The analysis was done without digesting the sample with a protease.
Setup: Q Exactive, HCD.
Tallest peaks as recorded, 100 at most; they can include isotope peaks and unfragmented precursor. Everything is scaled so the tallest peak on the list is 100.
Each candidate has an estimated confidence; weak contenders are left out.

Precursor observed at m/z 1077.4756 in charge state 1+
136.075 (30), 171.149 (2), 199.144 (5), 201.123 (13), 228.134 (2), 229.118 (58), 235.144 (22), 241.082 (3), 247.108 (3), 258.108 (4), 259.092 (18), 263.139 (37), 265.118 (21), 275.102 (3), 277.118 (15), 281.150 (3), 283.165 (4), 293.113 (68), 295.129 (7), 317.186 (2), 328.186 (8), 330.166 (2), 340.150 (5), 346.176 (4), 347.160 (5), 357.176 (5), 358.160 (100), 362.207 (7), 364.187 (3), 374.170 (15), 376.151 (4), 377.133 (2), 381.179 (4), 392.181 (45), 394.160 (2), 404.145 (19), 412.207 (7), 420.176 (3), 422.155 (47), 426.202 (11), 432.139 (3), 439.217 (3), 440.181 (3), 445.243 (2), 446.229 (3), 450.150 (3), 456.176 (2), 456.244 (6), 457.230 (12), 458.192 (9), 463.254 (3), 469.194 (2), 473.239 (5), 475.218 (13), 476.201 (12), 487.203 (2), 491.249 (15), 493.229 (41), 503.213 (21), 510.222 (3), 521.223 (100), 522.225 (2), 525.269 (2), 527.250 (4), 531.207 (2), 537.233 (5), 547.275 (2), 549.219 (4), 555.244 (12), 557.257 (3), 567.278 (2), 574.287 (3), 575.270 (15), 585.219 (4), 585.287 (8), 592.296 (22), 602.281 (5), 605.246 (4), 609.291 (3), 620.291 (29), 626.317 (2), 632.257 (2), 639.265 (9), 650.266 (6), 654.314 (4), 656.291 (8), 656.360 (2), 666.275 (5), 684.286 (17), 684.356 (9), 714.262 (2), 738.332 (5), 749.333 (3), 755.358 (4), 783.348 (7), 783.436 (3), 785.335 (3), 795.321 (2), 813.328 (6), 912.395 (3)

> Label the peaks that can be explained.
295.129 y2, 458.192 y3, 557.257 y4, 229.118 b2, 358.160 b3, 521.223 b4, 620.291 b5, 783.348 b6, 912.395 b7, 277.118 y2-H2O, 440.181 y3-H2O, 503.213 b4-H2O, 602.281 b5-H2O, 201.123 a2, 330.166 a3, 493.229 a4, 592.296 a5, 755.358 a6, 374.170 internal EYV-H2O, 392.181 internal EYV, 404.145 internal EEY-H2O, 422.155 internal EEY, 426.202 internal YVY, 555.244 internal EYVY, 136.075 imm. Y, 522.225 b4 M+1

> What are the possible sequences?
* VEEYVYEF, 99%